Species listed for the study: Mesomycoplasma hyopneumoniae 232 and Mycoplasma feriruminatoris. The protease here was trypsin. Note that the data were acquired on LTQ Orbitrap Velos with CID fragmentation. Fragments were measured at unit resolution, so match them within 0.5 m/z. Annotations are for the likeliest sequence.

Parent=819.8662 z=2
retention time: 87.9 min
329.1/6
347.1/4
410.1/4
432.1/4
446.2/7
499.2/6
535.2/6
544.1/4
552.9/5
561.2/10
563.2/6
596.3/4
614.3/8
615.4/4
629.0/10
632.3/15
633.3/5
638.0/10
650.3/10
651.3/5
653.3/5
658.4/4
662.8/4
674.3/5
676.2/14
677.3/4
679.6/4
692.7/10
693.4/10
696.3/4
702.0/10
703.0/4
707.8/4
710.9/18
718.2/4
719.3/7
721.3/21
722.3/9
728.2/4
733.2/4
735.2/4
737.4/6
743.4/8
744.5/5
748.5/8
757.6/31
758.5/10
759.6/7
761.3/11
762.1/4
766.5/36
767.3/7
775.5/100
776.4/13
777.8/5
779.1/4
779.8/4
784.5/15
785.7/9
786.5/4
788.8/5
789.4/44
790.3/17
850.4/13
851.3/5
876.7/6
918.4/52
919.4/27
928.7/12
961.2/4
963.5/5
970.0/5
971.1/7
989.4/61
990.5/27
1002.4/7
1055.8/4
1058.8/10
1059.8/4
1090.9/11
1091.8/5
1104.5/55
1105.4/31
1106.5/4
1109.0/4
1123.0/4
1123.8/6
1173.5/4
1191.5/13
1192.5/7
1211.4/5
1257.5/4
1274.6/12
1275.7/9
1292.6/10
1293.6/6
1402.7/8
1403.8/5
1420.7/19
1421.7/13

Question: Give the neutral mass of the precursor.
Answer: Taking the proton mass 1.00728 off the m/z and then multiplying by 2 gives 1637.718 Da.

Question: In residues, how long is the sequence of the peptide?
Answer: Its length is 14 residues.

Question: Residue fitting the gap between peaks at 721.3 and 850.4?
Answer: Between the peaks lies a gap of 129.1, matching glutamate (E), for which the residue mass is 129.0.

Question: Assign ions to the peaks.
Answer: 347.1: y3, 650.3: y6, 721.3: y7, 850.4: y8, 963.5: y9, 563.2: b4, 676.2: b5, 789.4: b6, 918.4: b7, 989.4: b8, 1104.5: b9, 1191.5: b10, 1292.6: b11, 1420.7: b12, 710.9: b12++, 775.5: b13++, 329.1: y3-H2O, 632.3: y6-H2O, 658.4: b5-H2O, 1173.5: b10-H2O, 1274.6: b11-H2O, 761.3: a6, 651.3: y6 13C, 677.3: b5 13C, 722.3: y7 13C, 790.3: b6 13C, 851.3: y8 13C, 919.4: b7 13C, 990.5: b8 13C, 1105.4: b9 13C, 1192.5: b10 13C, 1275.7: b11-H2O 13C, 1293.6: b11 13C, 1421.7: b12 13C

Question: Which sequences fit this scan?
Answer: DYFHILEADSTQEA - very strong, 99%

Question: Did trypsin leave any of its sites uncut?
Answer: No site was missed.

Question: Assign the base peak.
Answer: At m/z 775.5: b13++, corresponding to the first 13 residues (DYFHILEADSTQE), charge 2+.

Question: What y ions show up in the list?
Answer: y3, y6, y7, y8 and y9.

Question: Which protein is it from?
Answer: RAP domain-containing protein (mhp067, Q601Y4, Mesomycoplasma hyopneumoniae), residues 311 to 324.